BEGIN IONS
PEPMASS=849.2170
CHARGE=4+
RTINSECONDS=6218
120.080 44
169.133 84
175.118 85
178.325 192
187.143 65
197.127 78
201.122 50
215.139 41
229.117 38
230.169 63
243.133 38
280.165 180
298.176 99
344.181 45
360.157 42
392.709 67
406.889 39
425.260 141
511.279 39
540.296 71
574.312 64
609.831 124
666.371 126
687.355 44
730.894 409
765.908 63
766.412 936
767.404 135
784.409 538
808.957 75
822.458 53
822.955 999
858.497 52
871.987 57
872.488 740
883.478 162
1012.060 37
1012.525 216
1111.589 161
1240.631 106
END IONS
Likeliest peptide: (+229.16)-C(+57.02)EAAK(+229.16)EALEALVPVTIEVEVPFDLHR, 0.99
Modifications: a TMT 6/10/11-plex tag on the N-terminus, carbamidomethylation on C1 and a TMT 6/10/11-plex tag on K5
Molecular formula: C147[13C]8H251N35[15N]2O45S
Theoretical neutral mass: 3392.8420 Da
Precursor mass error: -0.9 ppm
Bonds covered: 15 of 25
Source protein: Vigilin (HDLBP, Q00341)
Location: 960-985
Species: Homo sapiens
Order not fixed by the main ion series: C1-E6, P13-I16, F22-D23, L24-H25
Annotation:
120.080,imm(F)
169.133,internal VP-CO
175.118,y1
187.143,internal TI-CO
197.127,internal VP
201.122,internal VT
215.139,internal TI
229.117,internal EV
230.169,intact tag
243.133,internal LE
280.165,internal PVT-H2O
298.176,internal PVT
344.181,y5(2+)
360.157,internal PFD
392.709,y6(2+)
425.260,y3
574.312,b6(2+)
609.831,b7(2+)
666.371,b8(2+)
687.355,y5
730.894,b9(2+)
766.412,b10(2+)
784.409,y6
822.955,b11(2+)
872.488,b12(2+)
883.478,y7
1012.060,b15-H2O(2+)
1012.525,y8
1111.589,y9
1240.631,y10

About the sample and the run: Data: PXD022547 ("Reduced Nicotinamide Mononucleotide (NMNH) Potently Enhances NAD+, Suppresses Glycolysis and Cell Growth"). The sample material stems from Homo sapiens. Recorded for this sample: material: cultured cells. Peptides were produced with trypsin as the protease. Tandem mass spectra were obtained on Orbitrap Fusion Lumos by means of HCD fragmentation.